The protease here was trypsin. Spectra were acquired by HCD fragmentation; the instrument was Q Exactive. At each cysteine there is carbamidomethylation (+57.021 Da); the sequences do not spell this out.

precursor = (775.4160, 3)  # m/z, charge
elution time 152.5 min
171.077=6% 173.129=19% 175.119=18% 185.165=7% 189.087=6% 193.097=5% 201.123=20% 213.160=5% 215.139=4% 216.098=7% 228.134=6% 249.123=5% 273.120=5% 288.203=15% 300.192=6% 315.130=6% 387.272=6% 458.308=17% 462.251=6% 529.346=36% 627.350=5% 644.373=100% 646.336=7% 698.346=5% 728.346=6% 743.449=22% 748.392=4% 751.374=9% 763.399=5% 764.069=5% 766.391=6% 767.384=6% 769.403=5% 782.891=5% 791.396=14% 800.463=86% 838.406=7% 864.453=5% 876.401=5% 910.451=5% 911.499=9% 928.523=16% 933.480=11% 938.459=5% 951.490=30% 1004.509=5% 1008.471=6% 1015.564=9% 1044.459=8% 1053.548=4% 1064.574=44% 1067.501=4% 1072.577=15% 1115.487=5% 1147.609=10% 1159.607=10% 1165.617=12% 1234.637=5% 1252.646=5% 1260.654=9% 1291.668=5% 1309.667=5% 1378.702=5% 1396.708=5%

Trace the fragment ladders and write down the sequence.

A neutral mass of 2323.226 Da follows from the precursor at m/z 775.4160 with charge 3+.

Start at 19.018 (water plus a proton) and follow the y series from the C-terminus:
y1 175.119: +156.101 = R
y2 288.203: +113.084 = L/I
y3 387.272: +99.069 = V
y4 458.308: +71.036 = A
y5 529.346: +71.038 = A
y6 644.373: +115.027 = perhaps D
y7 743.449: +99.076 = V
y8 800.463: +57.014 = G
y9 928.523: +128.060 = Q
y11 1072.577: +144.054 = a gap (could be G + S, in either order)
y12 1159.607: +87.030 = S
y13 1260.654: +101.047 = T
Whole peptide (MH+) minus the last y ion: 1063.58 = a gap that this step does not resolve

b series, read from the N-terminus, starting from a proton (1.007):
b2 201.123: +200.116 = a gap (could be L/I + S, or T + V, in either order)
b3 300.192: +99.069 = V
b? 751.374: +451.182 = a gap that this step does not resolve
b? 838.406: +87.032 = S
b? 951.490: +113.084 = L/I
b? 1064.574: +113.084 = L/I
b? 1165.617: +101.043 = T
b? 1252.646: +87.029 = S
b? 1309.667: +57.021 = G
b? 1396.708: +87.041 = S

That gives <200.116>V<451.182>SLLTSGSQGV<115.027>AAVLR; these steps do not settle the rest. Any L could be I.

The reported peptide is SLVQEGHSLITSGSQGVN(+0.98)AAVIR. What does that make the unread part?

SL weighs 200.116, for the gap of 200.116.
QEGH weighs 451.182, for the gap of 451.182.
N(+0.98) weighs 115.027, for the gap of 115.027.
The whole peptide comes to 2323.213 Da, against 2323.226 measured.

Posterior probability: 99%
Assigned peaks: [(175.119, "y1"), (288.203, "y2"), (387.272, "y3"), (458.308, "y4"), (529.346, "y5"), (644.373, "y6"), (743.449, "y7"), (800.463, "y8"), (928.523, "y9"), (1072.577, "y11"), (1159.607, "y12"), (1260.654, "y13"), (201.123, "b2"), (300.192, "b3"), (751.374, "b7"), (838.406, "b8"), (951.490, "b9"), (1064.574, "b10"), (1165.617, "b11"), (1252.646, "b12"), (1309.667, "b13"), (1396.708, "b14"), (791.396, "b16++"), (627.350, "y6-NH3"), (911.499, "y9-NH3"), (1004.509, "y20-NH3++"), (1053.548, "y21-H2O++"), (933.480, "b9-H2O"), (1147.609, "b11-H2O"), (1234.637, "b12-H2O"), (1291.668, "b13-H2O"), (646.336, "b13-H2O++"), (1378.702, "b14-H2O"), (782.891, "b16-NH3++"), (173.129, "a2"), (769.403, "parent-H2O+++"), (171.077, "int(TS-H2O)"), (185.165, "int(LV-CO)"), (189.087, "int(TS)"), (213.160, "int(LV)"), (215.139, "int(IT)"), (216.098, "int(SQ)"), (228.134, "int(VQ)"), (273.120, "int(GSQ)"), (315.130, "int(QEG)")]